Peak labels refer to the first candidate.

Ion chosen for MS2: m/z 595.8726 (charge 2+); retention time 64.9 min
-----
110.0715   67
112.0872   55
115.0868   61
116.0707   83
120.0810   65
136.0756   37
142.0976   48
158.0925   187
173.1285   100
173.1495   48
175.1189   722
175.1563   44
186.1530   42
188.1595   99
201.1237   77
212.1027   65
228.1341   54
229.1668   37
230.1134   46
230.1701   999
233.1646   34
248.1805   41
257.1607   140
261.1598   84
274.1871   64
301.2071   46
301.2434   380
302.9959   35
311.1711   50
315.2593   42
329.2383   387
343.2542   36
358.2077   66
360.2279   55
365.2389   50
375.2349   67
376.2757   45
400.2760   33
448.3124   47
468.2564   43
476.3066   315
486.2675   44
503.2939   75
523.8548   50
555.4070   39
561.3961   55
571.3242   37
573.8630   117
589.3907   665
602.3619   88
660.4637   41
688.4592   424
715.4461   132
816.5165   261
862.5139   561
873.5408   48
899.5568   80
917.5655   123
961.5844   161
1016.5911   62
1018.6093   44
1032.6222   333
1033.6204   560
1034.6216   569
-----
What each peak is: 175.1189: y1; 274.1871: y2; 375.2349: y3; 503.2939: y4; 602.3619: y5; 715.4461: y6; 862.5139: y7; 329.2383: b1; 476.3066: b2; 589.3907: b3; 688.4592: b4; 816.5165: b5; 917.5655: b6; 158.0925: y1-NH3; 257.1607: y2-NH3; 358.2077: y3-NH3; 486.2675: y4-NH3; 899.5568: b6-H2O; 301.2434: a1; 448.3124: a2; 561.3961: a3; 660.4637: a4; 173.1285: internal-TV-CO; 201.1237: internal-TV; 212.1027: internal-QT-H2O; 228.1341: internal-VQ; 230.1134: internal-QT; 233.1646: internal-FL-CO; 261.1598: internal-FL; 360.2279: internal-FLV; 112.0872: imm R-NH3; 120.0810: imm F; 230.1701: tag ion
Best match: [TMT6plex]-VFLVQTVR
Conf.: 99%
Also possible: none close
Modified residues: a TMT 6/10/11-plex tag on the N-terminus
Monoisotopic mass: 1189.7386 Da
Intensity explained: 69%
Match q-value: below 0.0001
Observed mass: 1189.731 Da

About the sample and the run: Sample organism: Equus caballus. Conditions of this sample: strain: Warmblood; material: gluteus medius muscle; mixed groups: myofibrillar myopathy and control horses in one TMT10 set; extract: RIPA buffer protein extract, tryptic peptides. Digested with trypsin. Source instrument: Q Exactive HF.